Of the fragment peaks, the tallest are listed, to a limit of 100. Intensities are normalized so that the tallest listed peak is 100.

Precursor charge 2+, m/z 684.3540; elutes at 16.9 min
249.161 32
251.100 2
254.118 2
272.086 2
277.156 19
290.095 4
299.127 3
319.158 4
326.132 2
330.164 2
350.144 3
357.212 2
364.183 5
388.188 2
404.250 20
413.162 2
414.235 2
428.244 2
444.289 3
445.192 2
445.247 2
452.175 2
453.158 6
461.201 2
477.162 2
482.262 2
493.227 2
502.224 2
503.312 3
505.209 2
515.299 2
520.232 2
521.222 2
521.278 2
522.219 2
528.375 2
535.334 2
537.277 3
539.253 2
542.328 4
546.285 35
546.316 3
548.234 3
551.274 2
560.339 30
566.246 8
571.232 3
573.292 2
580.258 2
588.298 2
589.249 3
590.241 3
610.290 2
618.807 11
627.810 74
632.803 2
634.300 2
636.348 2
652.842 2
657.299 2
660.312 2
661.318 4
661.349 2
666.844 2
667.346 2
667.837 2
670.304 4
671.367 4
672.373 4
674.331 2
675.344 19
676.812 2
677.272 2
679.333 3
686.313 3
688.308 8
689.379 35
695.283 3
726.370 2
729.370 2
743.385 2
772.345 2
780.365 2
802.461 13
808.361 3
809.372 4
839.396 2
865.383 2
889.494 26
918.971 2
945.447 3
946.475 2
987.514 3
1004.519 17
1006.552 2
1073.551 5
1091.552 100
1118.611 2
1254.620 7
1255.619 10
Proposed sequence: IYSDSIEGVKEK, 0.99
Precursor error: -3.3 ppm | Intensity explained: 78% | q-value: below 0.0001
Annotated peaks: 249.161 = a2, 251.100 = YS internal, 272.086 = SDS-H2O internal, 277.156 = b2, 290.095 = SDS internal, 330.164 = SIE internal, 357.212 = VKE internal, 364.183 = b3, 404.250 = y3, 414.235 = EGVK internal, 445.192 = DSIE internal, 445.247 = y8²⁺, 453.158 = YSDS internal, 461.201 = b4-H2O, 503.312 = y4, 537.277 = y10-H2O²⁺, 542.328 = y5-H2O, 546.285 = y10²⁺, 548.234 = b5-H2O, 560.339 = y5, 566.246 = b5, 618.807 = y11-H2O²⁺, 627.810 = y11²⁺, 661.318 = b6-H2O, 671.367 = y6-H2O, 675.344 = parent-H2O²⁺, 679.333 = b6, 689.379 = y6, 802.461 = y7, 808.361 = b7, 865.383 = b8, 889.494 = y8, 987.514 = y9-NH3, 1004.519 = y9, 1073.551 = y10-H2O, 1091.552 = y10, 1254.620 = y11, 1255.619 = y11+i

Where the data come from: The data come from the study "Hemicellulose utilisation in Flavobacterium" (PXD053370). The specimen is from Flavobacterium sp. F52. Sample details: strain: DSM2064 (UW101); material: whole cells; medium: minimal A medium with glucose. The proteins were cleaved with trypsin. Recorded on Orbitrap Fusion.